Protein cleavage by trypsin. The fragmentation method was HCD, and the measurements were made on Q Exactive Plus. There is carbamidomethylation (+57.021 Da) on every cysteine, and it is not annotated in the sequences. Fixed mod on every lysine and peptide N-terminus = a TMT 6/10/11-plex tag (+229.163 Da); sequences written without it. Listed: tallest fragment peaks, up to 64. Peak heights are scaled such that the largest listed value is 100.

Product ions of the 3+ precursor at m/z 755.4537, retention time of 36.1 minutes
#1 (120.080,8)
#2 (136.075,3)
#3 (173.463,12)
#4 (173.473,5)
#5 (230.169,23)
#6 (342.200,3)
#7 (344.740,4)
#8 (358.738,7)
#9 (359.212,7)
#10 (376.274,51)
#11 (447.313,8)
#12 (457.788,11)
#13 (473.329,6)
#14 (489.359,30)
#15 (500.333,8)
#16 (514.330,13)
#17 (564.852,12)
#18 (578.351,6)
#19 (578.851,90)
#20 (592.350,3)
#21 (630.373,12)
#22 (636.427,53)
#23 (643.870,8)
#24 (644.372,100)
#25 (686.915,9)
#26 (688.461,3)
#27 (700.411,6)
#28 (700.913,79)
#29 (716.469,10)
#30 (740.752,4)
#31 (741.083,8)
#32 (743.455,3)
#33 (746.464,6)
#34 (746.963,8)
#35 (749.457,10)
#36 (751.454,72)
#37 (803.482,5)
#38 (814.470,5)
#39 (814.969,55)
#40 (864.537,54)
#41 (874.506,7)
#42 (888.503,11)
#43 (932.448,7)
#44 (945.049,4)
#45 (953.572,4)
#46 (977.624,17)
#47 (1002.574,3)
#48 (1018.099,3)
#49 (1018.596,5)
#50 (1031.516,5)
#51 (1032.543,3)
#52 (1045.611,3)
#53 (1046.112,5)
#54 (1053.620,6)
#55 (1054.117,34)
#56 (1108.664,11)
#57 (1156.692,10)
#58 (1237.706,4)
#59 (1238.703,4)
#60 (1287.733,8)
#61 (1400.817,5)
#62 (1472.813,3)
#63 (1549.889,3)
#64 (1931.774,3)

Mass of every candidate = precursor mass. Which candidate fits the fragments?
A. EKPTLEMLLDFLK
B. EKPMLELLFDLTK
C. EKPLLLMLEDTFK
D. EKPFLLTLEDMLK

A, sequence EKPTLEMLLDFLK.

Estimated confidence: high, 99%
Fragment assignments: F immonium (120.080), tag ion (230.169), internal-LLD (342.200), b_2^2+ (358.738), b_1 (359.212), y_1 (376.274), b_4^2+ (457.788), y_2 (489.359), b_5^2+ (514.330), b_6^2+ (578.851), y_3 (636.427), b_7^2+ (644.372), b_8^2+ (700.913), b_2 (716.469), prec-H2O^3+ (749.457), y_4 (751.454), b_10^2+ (814.969), y_5 (864.537), b_11^2+ (888.503), b_12^2+ (945.049), y_12^2+ (953.572), y_6 (977.624), y_7 (1108.664), b_6 (1156.692), y_8 (1237.706), y_8 iso1 (1238.703), b_7 (1287.733), b_8 (1400.817)